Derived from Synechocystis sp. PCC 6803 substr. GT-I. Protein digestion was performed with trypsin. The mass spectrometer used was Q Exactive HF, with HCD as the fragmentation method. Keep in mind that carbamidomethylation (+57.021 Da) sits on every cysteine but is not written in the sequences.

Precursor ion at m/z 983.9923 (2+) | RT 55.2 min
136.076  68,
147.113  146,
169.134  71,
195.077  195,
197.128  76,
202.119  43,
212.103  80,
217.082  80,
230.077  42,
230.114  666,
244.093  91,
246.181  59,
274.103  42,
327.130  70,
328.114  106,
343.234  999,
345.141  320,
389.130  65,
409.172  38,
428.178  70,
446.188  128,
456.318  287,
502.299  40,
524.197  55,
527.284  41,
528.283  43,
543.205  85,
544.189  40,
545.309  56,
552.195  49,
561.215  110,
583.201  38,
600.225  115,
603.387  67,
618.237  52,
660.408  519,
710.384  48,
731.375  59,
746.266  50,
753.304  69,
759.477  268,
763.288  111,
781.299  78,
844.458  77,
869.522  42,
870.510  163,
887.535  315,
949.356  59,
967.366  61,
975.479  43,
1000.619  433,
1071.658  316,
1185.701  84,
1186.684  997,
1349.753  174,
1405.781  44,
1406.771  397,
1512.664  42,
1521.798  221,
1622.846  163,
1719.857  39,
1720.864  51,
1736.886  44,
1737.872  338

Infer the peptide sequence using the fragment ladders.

The 2+ precursor ion, m/z 983.9923, has neutral mass 1965.970 Da.

Reading from the C-terminal end, the y series starts at water plus a proton (19.018):
y1 147.113: +128.095 = K
y2 246.181: +99.068 = V
y3 343.234: +97.053 = P
y4 456.318: +113.084 = L/I
y5 603.387: +147.069 = F
y6 660.408: +57.021 = G
y7 759.477: +99.069 = V
y8 887.535: +128.058 = Q
y9 1000.619: +113.084 = L/I
y10 1071.658: +71.039 = A
y11 1186.684: +115.026 = perhaps D
y12 1349.753: +163.069 = Y
y13 1406.771: +57.018 = G
y14 1521.798: +115.027 = D
y15 1622.846: +101.048 = T
y16 1737.872: +115.026 = D
Intact peptide (MH+) less the final y ion: 229.11 = a gap that may be Q + T (this step gives no order)

b ions, from the N-terminus, starting at a proton (1.007):
b2 230.114: +229.107 = a gap that may be Q + T (this step gives no order)
b3 345.141: +115.027 = D
b4 446.188: +101.047 = T
b5 561.215: +115.027 = D
b6 618.237: +57.022 = G
b7 781.299: +163.062 = Y
b? 967.366: +186.067 = a gap that may be W, or A + D, or E + G (this step gives no order)

Combined: [gap 229.107]DTDGY[gap 115.026]ALQVGFLPVK. These steps give only the mass of each gap. Mass does not tell L from I, so L stands for either.

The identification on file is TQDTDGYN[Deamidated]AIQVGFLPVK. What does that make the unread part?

TQ accounts for the 229.107 gap (calc. 229.106).
N[Deamidated] accounts for the 115.026 gap (calc. 115.027).
Whole peptide: calculated 1965.968 Da, measured 1965.970.

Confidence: 0.99
Ion assignments: {"136.076": "imm. Y", "147.113": "y1", "169.134": "int PV-CO", "197.128": "int PV", "202.119": "a2", "212.103": "b2-H2O", "217.082": "int DT", "230.114": "b2", "244.093": "int QD", "246.181": "y2", "274.103": "int TDG", "327.130": "b3-H2O", "328.114": "b3-NH3", "343.234": "y3", "345.141": "b3", "389.130": "int DTDG", "428.178": "b4-H2O", "446.188": "b4", "456.318": "y4", "543.205": "b5-H2O", "544.189": "b5-NH3", "561.215": "b5", "600.225": "b6-H2O", "603.387": "y5", "618.237": "b6", "660.408": "y6", "753.304": "a7", "759.477": "y7", "763.288": "b7-H2O", "781.299": "b7", "870.510": "y8-NH3", "887.535": "y8", "949.356": "b9-H2O", "967.366": "b9", "975.479": "precursor-NH3²⁺", "1000.619": "y9", "1071.658": "y10", "1186.684": "y11", "1349.753": "y12", "1406.771": "y13", "1521.798": "y14", "1622.846": "y15", "1719.857": "y16-H2O", "1720.864": "y16-H2O iso1", "1737.872": "y16"}